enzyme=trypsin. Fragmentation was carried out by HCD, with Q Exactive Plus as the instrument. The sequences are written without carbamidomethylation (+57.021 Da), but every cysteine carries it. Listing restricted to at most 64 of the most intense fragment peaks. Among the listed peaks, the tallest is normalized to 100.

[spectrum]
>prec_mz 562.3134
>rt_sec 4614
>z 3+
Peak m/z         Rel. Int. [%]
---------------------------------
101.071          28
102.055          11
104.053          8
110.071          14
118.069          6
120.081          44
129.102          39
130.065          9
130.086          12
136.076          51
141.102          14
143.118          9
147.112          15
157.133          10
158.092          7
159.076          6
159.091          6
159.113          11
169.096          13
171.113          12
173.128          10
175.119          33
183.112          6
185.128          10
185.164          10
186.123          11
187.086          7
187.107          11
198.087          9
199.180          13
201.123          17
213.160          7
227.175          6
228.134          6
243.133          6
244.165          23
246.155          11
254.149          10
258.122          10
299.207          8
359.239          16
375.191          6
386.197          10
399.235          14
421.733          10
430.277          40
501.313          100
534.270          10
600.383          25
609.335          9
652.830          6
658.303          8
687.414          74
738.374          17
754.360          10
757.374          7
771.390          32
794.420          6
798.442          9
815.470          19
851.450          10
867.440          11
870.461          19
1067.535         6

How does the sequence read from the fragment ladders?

A precursor at m/z 562.3134 with charge 3+ means a neutral mass of 1683.918 Da.

y-ion series, C-terminus onward, starting at 19.018 (water plus a proton):
y1 175.119: +156.101 = R
y2 246.155: +71.036 = A
y3 359.239: +113.084 = L/I
y4 430.277: +71.038 = A
y5 501.313: +71.036 = A
y6 600.383: +99.070 = V
y7 687.414: +87.031 = S
y8 815.470: +128.056 = Q
Spacing between the final y ion and MH+: 869.46 = a gap that this step does not resolve

b ladder, starting at 1.007 for a proton, read from the N-terminus:
b2 171.113: +170.106 = a gap (could be A + V, or G + L/I, in either order)
b3 299.207: +128.094 = K
b(n) 771.390: +472.183 = a gap that this step does not resolve
b(n) 870.461: +99.071 = V

Partial sequence: [gap 170.106]K[gap 472.183]VQSVAALAR. L is written for L/I.

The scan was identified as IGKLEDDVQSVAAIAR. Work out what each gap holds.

170.106 Da is IG, whose residues add up to 170.106.
472.183 Da is LEDD, whose residues add up to 472.181.
The whole peptide comes to 1683.916 Da, against 1683.918 measured.

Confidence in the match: 99%
Ions assigned:
ion	m/z
Imm-Q	101.071
Imm-E	102.055
b3-H2O++	141.102
a2	143.118
AI-CO internal	157.133
y1-NH3	158.092
SV-CO internal	159.113
SV-H2O internal	169.096
b2	171.113
y1	175.119
AI internal	185.128
GK internal	186.123
SV internal	187.107
VQ internal	228.134
LE internal	243.133
y2	246.155
b3	299.207
y3	359.239
b7++	386.197
y8-H2O++	399.235
y4	430.277
y5	501.313
b10-H2O++	534.270
y6	600.383
y7	687.414
b7-NH3	754.360
b7	771.390
y8-NH3	798.442
y8	815.470
b8	870.461
b10-H2O	1067.535